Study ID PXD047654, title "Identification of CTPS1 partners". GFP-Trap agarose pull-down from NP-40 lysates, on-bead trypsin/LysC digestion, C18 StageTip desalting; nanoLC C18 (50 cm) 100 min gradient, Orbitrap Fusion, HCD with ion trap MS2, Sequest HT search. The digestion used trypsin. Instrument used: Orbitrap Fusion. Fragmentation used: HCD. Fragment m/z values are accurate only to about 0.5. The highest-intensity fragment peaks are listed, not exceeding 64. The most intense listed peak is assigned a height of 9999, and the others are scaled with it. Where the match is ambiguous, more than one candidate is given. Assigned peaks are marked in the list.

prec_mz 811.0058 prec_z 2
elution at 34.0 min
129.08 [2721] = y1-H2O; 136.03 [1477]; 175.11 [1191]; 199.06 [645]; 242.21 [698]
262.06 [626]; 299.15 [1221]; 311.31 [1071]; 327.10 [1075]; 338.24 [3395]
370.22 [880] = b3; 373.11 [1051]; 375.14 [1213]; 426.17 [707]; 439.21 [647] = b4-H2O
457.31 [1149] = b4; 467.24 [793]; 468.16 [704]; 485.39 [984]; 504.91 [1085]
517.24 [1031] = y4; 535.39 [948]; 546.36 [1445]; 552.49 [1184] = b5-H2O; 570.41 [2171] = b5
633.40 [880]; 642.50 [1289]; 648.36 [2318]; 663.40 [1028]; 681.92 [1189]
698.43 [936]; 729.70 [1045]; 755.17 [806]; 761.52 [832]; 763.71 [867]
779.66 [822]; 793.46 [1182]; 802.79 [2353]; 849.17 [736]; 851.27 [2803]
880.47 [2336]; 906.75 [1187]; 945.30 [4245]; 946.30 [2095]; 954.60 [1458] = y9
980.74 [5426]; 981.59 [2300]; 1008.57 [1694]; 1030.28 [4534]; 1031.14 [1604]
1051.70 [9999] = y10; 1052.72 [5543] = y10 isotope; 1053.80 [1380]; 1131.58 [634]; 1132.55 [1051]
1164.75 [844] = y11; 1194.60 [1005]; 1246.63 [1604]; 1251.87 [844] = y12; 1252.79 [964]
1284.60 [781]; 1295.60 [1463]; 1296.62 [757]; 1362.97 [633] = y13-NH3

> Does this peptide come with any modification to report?
No modifications to list.

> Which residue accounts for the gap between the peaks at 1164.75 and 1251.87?
The separation is 87.12, consistent with serine (S) at residue mass 87.03.

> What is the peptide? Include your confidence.
LKQSLPPGLAVKELK (confidence 99%)

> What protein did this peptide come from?
Large ribosomal subunit protein eL38 (RPL38, P63173), residues 56 to 70.

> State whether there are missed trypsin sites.
The number of missed sites is 2: after K2 and K12.